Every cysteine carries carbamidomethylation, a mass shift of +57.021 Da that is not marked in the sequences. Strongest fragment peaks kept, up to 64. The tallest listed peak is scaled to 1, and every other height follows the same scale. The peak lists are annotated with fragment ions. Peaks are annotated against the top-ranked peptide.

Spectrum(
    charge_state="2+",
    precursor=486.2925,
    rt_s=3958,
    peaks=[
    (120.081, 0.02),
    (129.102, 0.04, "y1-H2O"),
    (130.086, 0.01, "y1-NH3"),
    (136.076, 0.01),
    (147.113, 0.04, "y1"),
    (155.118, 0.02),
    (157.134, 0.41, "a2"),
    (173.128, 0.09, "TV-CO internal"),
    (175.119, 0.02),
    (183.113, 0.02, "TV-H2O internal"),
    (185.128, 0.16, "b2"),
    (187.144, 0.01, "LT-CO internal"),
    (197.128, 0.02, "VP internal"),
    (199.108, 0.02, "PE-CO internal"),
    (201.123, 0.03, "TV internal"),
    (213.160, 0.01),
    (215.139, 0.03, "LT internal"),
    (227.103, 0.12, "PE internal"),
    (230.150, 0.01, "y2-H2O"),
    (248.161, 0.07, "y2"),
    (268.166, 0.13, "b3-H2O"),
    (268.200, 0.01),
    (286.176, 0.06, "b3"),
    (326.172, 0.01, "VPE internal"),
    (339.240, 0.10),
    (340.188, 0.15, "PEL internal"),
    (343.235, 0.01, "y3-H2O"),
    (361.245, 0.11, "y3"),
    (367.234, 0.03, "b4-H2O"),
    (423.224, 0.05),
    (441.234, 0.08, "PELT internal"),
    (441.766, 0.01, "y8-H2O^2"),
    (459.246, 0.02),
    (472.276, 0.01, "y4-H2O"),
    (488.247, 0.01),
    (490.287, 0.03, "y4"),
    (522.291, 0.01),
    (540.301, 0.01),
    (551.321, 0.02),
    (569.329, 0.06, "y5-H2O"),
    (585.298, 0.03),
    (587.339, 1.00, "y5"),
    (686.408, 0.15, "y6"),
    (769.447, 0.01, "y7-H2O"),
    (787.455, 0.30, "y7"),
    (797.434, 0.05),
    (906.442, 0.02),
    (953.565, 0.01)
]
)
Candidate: ALTVPELTK
How sure: confident
Modified residues: none; Formula: C44H78N10O14; Theoretical neutral mass: 970.5699 Da; Mass error: +0.6 ppm; Intensity explained: 88%; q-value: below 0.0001

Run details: Recorded for this sample: organism: Cuerna striata; material: spermatostyles (pooled from several males); extract: SDS-PAGE gel slice, in-gel tryptic digest; fraction: gel slice 2. Digestion enzyme: trypsin. The spectra were recorded on Orbitrap Fusion Lumos.